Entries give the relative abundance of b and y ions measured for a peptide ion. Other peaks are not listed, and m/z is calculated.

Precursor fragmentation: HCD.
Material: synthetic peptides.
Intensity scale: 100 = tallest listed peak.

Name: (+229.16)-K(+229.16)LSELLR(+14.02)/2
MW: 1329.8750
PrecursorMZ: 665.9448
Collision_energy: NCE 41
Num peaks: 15
189.135 100 y1+
302.219 5 y2+
415.303 22 y3+
458.797 74 b4++
515.339 41 b5++
544.345 3 y4+
571.881 20 b6++
587.428 18 b1+
631.377 5 y5+
700.512 7 b2+
744.461 14 y6+
787.544 7 b3+
916.587 34 b4+
1029.671 18 b5+
1142.755 13 b6+

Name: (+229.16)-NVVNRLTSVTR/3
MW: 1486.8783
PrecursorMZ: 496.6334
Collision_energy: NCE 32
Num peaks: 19
175.119 78 y1+
276.167 11 y2+
344.213 19 b1+
375.235 7 y3+
406.751 43 b5++
416.754 4 y7++
443.282 72 b2+
462.267 39 y4+
473.775 6 y8++
513.817 11 b7++
523.309 6 y9++
542.350 56 b3+
563.315 89 y5+
572.844 24 y10++
606.867 69 b9++
656.393 22 b4+
657.391 100 b10++
676.399 72 y6+
1113.658 7 b8+

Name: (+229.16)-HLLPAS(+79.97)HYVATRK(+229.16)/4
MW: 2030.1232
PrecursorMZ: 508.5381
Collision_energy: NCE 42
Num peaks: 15
184.118 4 b1++
240.660 4 b2++
352.734 3 y4++
367.229 100 b1+
368.556 3 y7+++
376.276 25 y1+
402.269 10 y5++
480.313 66 b2+
483.800 24 y6++
552.330 8 y7++
593.397 19 b3+
704.462 3 y4+
761.487 1 b5+
803.530 3 y5+
966.593 3 y6+

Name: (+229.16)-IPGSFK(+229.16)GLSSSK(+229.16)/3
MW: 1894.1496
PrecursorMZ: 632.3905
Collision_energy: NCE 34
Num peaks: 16
343.254 54 b1+
376.276 3 y1+
463.308 2 y2+
544.847 4 b6++
550.340 3 y3+
573.358 2 b7++
582.871 2 y7++
629.900 4 b8++
637.372 7 y4+
656.405 2 y8++
673.416 2 b9++
699.922 4 y9++
728.432 2 y10++
750.456 1 y5+
776.959 100 y11++
807.477 4 y6+

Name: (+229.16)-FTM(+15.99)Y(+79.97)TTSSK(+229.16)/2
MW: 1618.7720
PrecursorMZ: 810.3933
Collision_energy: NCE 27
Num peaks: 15
376.276 41 y1+
377.239 100 b1+
463.308 33 y2+
478.286 48 b2+
550.340 25 y3+
622.278 9 y8++
625.322 12 b3+
651.387 20 y4+
752.435 33 y5+
969.399 8 b5+
995.465 12 y6+
1142.500 14 y7+
1157.479 8 b7+
1243.548 40 y8+
1244.511 22 b8+

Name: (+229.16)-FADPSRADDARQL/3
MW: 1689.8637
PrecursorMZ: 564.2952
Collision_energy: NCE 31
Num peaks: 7
487.299 13 y4+
545.280 4 b8++
563.303 56 b3+
564.791 100 y10++
602.326 3 y5+
602.793 12 b9++
788.390 1 y7+

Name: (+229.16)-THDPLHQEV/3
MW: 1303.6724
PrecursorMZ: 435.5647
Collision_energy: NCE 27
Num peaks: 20
118.086 10 y1+
234.642 49 b2++
247.129 1 y2+
292.156 100 b3++
331.218 5 b1+
340.682 5 b4++
361.695 14 y6++
375.187 3 y3+
419.209 1 y7++
465.753 30 b6++
468.277 16 b2+
512.246 7 y4+
529.783 20 b7++
583.304 33 b3+
594.304 18 b8++
625.330 2 y5+
722.383 27 y6+
793.441 16 b5+
837.410 3 y7+
930.500 1 b6+

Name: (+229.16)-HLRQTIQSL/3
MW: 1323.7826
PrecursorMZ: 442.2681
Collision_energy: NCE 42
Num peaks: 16
110.071 20 H immonium
132.102 88 y1+
184.118 7 b1++
219.134 47 y2+
240.660 1 b2++
318.711 52 b3++
367.229 44 b1+
382.740 34 b4++
433.264 100 b5++
480.313 20 b2+
489.806 25 b6++
553.835 19 b7++
636.414 7 b3+
764.473 2 b4+
865.521 8 b5+
978.605 2 b6+

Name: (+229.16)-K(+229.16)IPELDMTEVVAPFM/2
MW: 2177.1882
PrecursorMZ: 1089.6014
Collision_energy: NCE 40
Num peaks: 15
150.058 4 y1+
297.127 39 y2+
394.180 33 y3+
465.217 7 y4+
587.428 93 b1+
643.383 72 b7++
693.907 78 b8++
700.512 57 b2+
758.428 100 b9++
807.962 11 b10++
926.608 11 b4+
1039.692 7 b5+
1154.719 20 b6+
1285.759 4 b7+
1515.849 7 b9+